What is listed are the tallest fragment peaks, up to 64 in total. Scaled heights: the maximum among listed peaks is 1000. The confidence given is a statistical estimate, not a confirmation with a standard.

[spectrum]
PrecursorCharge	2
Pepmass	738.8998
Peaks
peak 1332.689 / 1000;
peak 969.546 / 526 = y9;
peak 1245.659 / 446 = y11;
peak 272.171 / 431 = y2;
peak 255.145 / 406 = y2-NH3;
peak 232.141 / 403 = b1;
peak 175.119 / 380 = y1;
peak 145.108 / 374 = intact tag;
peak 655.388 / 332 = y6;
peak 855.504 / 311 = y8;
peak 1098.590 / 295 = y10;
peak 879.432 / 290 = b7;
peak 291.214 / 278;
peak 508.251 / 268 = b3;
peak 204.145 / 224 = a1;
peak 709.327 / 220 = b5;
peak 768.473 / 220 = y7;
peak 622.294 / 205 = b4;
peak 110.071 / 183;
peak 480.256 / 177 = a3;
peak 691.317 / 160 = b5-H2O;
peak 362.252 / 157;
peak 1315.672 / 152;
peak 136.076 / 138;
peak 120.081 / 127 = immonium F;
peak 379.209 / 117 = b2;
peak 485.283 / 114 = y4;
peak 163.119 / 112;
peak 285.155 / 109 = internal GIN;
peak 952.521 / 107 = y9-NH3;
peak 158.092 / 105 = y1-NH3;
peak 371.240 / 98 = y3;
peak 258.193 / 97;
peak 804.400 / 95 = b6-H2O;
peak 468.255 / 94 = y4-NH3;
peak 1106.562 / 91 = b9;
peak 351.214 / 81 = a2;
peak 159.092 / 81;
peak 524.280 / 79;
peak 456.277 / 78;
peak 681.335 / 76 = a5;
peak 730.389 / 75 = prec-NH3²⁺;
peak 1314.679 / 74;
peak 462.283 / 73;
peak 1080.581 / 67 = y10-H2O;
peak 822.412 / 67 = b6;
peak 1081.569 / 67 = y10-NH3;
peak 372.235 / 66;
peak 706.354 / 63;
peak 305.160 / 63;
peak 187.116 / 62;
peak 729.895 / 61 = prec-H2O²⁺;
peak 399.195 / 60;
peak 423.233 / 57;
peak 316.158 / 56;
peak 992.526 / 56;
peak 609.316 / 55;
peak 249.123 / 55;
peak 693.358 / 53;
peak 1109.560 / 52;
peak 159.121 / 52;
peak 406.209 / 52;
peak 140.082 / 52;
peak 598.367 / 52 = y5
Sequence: [iTRAQ4plex]-SFENSLGINVPR
How sure: very strong, 99%
Formula: C62[13C]3H105N18[15N]O20
Theoretical neutral mass: 1475.7854 Da
Bonds covered: 11 of 11
Organism: Mus musculus
Residues the ladder does not order: none

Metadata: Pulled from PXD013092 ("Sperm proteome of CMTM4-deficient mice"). Sample source (organism): Mus musculus. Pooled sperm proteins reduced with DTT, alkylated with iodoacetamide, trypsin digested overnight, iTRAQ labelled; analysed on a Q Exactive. The sample: material: sperm; itraq mix: Cmtm4 knockout and wild type. Cleavage enzyme: trypsin. Measured on Q Exactive.